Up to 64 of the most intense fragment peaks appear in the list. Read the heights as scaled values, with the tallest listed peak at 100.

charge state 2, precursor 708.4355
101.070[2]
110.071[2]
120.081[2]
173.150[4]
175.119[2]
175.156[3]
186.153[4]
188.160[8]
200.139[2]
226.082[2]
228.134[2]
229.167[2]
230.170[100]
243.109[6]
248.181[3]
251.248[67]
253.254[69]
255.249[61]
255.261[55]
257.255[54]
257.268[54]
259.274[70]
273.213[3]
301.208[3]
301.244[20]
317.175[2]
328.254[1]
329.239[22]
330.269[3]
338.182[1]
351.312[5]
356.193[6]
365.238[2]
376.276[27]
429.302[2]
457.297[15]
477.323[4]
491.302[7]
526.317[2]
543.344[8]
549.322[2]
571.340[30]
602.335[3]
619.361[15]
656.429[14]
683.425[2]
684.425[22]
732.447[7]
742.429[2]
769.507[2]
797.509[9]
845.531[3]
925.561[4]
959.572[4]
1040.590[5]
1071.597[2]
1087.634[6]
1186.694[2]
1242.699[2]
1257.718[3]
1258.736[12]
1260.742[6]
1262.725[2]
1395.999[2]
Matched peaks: y(1) +K(tmt) = 376.276, y(2) +N(deam) = 491.302, y(3) +Q = 619.361, y(4) +I = 732.447, y(5) +L = 845.531, y(6) +N = 959.572, y(7) +Q = 1087.634, b(1) +(tmt)-V = 329.239, b(2) +Q = 457.297, b(3) +N = 571.340, b(4) +L = 684.425, b(5) +I = 797.509, b(6) +Q = 925.561, b(7) +N(deam) = 1040.590, y(3)-NH3 = 602.335, a(1) = 301.244, a(2) = 429.302, a(3) = 543.344, a(4) = 656.429, int QNL = 356.193, imm. Q = 101.070, whole tag = 230.170
Candidate: (tmt)-VQNLIQN(deam)K(tmt), 0.99
Modified residues: a TMT 6/10/11-plex tag on the N-terminus, deamidation on N7 and a TMT 6/10/11-plex tag on K8; Formula: C57[13C]8H112N14[15N]2O18; Error: +1.0 ppm; Intensity explained: 38%; Bond coverage: 7 of 7; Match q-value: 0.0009; From protein: Vitellogenin (MGAL_10B083961, A0A8B6F3S5); Protein positions: 1716-1723; Organism: Mytilus galloprovincialis; Observed mass: 1414.856 Da

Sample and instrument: Species: Mytilus galloprovincialis. Digestion: trypsin. Measured on LTQ Orbitrap Elite.